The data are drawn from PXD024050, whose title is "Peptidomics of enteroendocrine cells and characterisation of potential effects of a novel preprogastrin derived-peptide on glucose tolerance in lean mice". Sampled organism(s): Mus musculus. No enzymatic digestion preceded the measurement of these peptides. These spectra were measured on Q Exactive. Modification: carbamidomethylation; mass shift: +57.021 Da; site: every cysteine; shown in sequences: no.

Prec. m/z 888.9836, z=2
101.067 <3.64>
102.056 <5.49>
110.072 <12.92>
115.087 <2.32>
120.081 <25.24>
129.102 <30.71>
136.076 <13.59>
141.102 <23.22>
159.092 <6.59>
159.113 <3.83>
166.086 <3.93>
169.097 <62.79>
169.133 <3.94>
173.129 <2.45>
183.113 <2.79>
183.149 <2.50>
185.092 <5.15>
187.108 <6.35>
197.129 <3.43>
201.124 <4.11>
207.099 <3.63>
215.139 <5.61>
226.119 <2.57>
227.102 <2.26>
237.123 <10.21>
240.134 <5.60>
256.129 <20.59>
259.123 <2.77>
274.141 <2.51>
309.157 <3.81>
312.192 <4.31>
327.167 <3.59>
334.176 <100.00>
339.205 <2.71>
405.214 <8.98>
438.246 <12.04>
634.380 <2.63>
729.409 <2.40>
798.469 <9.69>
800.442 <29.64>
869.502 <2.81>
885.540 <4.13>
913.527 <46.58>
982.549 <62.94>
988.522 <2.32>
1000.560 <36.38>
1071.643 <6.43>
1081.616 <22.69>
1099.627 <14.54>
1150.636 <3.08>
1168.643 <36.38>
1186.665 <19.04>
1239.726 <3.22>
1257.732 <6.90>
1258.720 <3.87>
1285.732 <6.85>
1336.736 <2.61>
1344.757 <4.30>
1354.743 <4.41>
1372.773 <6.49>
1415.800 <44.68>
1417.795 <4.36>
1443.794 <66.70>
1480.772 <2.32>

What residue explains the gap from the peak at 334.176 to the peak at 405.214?
Taking the difference yields 71.038, in agreement with alanine (A), residue mass 71.037.

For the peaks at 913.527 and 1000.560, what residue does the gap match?
The residue mass of serine (S) is 87.032, which matches the gap of 87.033.

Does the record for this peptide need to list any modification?
Yes, namely acetylation on the N-terminus.

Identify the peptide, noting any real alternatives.
1. [+42.0106]-AAPRPPPAISVSVSAPAF 99%

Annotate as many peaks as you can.
* 120.081 = Imm-F
* 141.102 = int(AP-28)
* 159.113 = int(SV-28)
* 166.086 = y1
* 169.097 = int(AP)
* 173.129 = int(IS-28)
* 183.113 = int(IS-18)
* 185.092 = b2
* 187.108 = int(SV)
* 201.124 = int(IS)
* 237.123 = y2
* 240.134 = int(APA)
* 256.129 = int(SAP)
* 274.141 = int(SVS)
* 327.167 = int(SAPA)
* 334.176 = y3
* 405.214 = y4
* 438.246 = b4
* 729.409 = b7
* 800.442 = b8
* 913.527 = b9
* 982.549 = b10-18
* 1000.560 = b10
* 1081.616 = b11-18
* 1099.627 = b11
* 1168.643 = b12-18
* 1186.665 = b12
* 1257.732 = a13
* 1285.732 = b13
* 1344.757 = a14
* 1354.743 = b14-18
* 1372.773 = b14
* 1415.800 = a15
* 1443.794 = b15